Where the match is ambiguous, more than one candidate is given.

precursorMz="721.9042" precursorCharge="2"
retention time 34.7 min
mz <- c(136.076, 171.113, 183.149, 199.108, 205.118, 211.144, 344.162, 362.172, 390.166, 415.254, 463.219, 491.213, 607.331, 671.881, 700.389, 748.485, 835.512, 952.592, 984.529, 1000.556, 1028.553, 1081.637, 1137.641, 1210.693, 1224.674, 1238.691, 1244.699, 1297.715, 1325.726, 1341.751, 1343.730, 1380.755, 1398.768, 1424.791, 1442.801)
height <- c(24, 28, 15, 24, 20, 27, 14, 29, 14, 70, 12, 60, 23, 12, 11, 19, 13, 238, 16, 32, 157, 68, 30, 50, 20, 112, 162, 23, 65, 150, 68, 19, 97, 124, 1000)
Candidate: TPYEPKRGVPLSV (confidence 99%)
Modified residues: none
Chemical formula: C66H107N17O19
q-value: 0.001
Protein match: Dihydropyrimidine dehydrogenase [NADP(+)] (DPYD, Q12882)
Protein positions: 1009-1021
Protein's organism: Homo sapiens
What each peak is:
- 205.12: y2
- 415.25: y4
- 952.59: y9
- 1081.64: y10
- 1244.70: y11
- 1341.75: y12
- 199.11: b2
- 362.17: b3
- 491.21: b4
- 1028.55: b9
- 1238.69: b11
- 1325.73: b12
- 344.16: b3-H2O
- 171.11: a2
- 463.22: a4
- 1000.56: a9
- 1210.69: a11
- 1442.80: p
- 183.15: internal PL-CO
- 211.14: internal PL
- 390.17: internal PYE
- 136.08: Imm-Y

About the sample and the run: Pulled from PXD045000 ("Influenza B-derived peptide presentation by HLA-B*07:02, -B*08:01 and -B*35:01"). Taxon: Homo sapiens. Sample conditions: strain: C1R.B*07:02; material: B-lymphoblastoid cells; genotype: transfected with HLA-B*07:02; treatment: uninfected; extract: HLA class I peptides immunopurified with W6/32 antibody; fraction: pool 6. Sample preparation did not include digestion with a protease. The data come from Q Exactive.